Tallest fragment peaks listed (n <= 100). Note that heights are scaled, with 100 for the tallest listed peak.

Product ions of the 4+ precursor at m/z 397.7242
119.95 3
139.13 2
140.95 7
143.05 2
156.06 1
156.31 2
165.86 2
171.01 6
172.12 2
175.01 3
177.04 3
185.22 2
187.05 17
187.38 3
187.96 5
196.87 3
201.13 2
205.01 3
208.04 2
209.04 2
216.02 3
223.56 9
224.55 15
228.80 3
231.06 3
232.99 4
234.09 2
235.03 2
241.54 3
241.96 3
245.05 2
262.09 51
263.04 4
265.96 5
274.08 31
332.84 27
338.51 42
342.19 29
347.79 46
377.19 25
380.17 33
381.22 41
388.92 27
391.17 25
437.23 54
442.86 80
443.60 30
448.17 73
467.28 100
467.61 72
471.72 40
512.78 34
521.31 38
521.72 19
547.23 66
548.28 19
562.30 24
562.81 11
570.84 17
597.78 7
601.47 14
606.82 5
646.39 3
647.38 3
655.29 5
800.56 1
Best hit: KRPFYHIVVADSR
ID confidence: 0.99
Calculated monoisotopic mass: 1586.8681 Da | Mass error: -0.3 ppm | Intensity explained: 40% | Backbone bonds with an ion: 8 of 12 | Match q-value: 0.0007 | From protein: Small ribosomal subunit protein bS16 (rpsP, A0A1E7YRU7) | Protein's organism: Acidithiobacillus caldus | Measured neutral mass: 1586.868 Da
Assigned peaks:
119.95	immonium F
143.05	b2²⁺
175.01	y1
224.55	y4²⁺
262.09	y2
274.08	y5²⁺
377.19	y3
380.17	y7²⁺
381.22	b9³⁺
448.17	y4
471.72	b7²⁺
521.31	b8²⁺
547.23	y5
548.28	y5 M+1
562.30	b9-NH3²⁺ or b9-H2O²⁺
570.84	b9²⁺
646.39	y6

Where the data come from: The sample analysed here came from Acidithiobacillus caldus. Sample details: material: planktonic cells. The peptides come from proteins digested with trypsin. The experiment used LTQ Orbitrap Elite as its mass spectrometer. MS2 resolution: low (0.5 m/z tolerance).